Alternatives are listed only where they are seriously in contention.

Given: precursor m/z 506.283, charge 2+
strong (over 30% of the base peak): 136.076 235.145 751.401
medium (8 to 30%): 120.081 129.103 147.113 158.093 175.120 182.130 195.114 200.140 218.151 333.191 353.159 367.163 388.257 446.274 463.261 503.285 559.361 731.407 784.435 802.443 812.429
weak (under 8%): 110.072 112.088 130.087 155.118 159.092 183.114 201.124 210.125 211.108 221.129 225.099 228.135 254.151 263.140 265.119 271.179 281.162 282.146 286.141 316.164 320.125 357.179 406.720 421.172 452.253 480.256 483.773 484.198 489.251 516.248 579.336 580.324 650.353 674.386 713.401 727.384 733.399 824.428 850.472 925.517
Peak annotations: none
Match: no reliable match
Observed mass: 1010.551 Da

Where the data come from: For digestion, trypsin was used. Fragmentation method: HCD.